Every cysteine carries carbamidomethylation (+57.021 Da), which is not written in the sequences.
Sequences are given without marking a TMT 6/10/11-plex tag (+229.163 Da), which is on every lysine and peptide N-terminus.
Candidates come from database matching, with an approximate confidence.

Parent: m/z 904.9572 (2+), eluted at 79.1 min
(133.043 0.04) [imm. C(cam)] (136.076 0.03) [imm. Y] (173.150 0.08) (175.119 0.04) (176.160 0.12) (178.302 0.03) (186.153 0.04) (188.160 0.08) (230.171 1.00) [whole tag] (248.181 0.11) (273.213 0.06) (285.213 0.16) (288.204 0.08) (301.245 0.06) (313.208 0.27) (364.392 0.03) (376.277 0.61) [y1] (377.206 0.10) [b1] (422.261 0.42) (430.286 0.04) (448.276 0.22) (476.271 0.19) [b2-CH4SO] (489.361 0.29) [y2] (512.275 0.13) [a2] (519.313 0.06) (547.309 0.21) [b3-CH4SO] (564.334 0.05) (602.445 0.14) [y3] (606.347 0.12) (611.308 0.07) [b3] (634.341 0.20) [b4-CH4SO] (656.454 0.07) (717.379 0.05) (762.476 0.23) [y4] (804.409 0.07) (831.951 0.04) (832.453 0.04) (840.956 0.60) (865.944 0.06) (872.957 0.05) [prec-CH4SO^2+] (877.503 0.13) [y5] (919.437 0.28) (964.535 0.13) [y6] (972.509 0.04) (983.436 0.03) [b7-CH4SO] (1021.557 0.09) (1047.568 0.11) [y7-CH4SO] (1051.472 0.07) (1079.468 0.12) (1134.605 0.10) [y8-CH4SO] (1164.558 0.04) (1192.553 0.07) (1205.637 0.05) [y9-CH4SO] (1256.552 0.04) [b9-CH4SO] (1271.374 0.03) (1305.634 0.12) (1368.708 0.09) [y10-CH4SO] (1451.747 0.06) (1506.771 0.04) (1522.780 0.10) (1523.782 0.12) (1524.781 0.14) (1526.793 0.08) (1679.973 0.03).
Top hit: M[+15.9949]YASM[+15.9949]SDCLIK
Probability: 99%
PTMs: oxidation on M1 and oxidation on M5 | Precursor error: +4.1 ppm | Matched intensity: 47% | Bond coverage: 8 of 10 | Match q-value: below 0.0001 | Organism: Mus musculus | Measured neutral mass: 1807.900 Da

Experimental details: Sample source (organism): Mus musculus. The sample: material: spinal cord, Triton X-100 insoluble fraction; extract: 0.5% Triton X-100 insoluble fraction. Protein digestion was performed with trypsin. For these measurements the instrument was Orbitrap Fusion Lumos.